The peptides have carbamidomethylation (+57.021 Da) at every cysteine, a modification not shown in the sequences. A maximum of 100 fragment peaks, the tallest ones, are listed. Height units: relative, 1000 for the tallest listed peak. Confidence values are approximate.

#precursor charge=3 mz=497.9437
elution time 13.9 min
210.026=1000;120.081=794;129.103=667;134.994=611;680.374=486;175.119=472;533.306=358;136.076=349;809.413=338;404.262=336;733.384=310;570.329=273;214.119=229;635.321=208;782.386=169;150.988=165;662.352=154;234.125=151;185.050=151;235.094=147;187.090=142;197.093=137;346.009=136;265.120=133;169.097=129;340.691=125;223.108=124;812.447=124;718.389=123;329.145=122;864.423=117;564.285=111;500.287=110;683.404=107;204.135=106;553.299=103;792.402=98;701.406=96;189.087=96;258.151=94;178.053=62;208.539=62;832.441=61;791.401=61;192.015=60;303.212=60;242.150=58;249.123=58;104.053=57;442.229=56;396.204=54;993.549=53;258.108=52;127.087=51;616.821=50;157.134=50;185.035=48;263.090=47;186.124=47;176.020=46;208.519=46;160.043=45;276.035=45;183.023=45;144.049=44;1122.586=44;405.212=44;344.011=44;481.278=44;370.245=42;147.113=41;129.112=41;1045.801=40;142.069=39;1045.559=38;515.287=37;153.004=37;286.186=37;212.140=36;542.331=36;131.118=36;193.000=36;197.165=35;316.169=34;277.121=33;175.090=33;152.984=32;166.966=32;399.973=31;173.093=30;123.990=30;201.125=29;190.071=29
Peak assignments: 120.081 [imm F]; 680.374 [y5+]; 175.119 [y1+]; 533.306 [y4+]; 809.413 [y6+]; 404.262 [y3+]; 570.329 [b5+]; 662.352 [y5-H2O+]; 340.691 [y5++]; 812.447 [b7+]; 329.145 [internal QEA]; 683.404 [b6+]; 553.299 [b5-NH3+]; 792.402 [y6-NH3+]; 258.151 [y4-H2O++]; 791.401 [y6-H2O+]; 303.212 [y2+]; 442.229 [internal LQEA]; 396.204 [y6-H2O++]; 993.549 [y8+]; 616.821 [y10-H2O++]; 1122.586 [y9+]; 405.212 [y6++]; 481.278 [b4-H2O+]; 370.245 [b3+]; 129.112 [imm R]; 515.287 [y4-H2O+]; 286.186 [y2-NH3+]; 542.331 [a5+]
Candidates: {"KLQEALEFETKR": "99%"}
Mods: none
Chemical formula: C66H110N18O21
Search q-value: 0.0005
Protein's organism: Homo sapiens
Neutral mass: 1490.809 Da
Order not shown by the fragments: K1-Q3

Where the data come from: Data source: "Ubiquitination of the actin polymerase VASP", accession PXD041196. Taxonomy: Homo sapiens. Sample details: strain: HEK293; material: immunoprecipitated Myc-VASP gel band; genotype: overexpression of Myc-tagged human VASP; treatment: MG-132; dose: 10 µM; time: 1 h; extract: Myc immunoprecipitation. Digestion enzyme: trypsin. The instrument in this experiment was Q Exactive HF; ions were fragmented by HCD.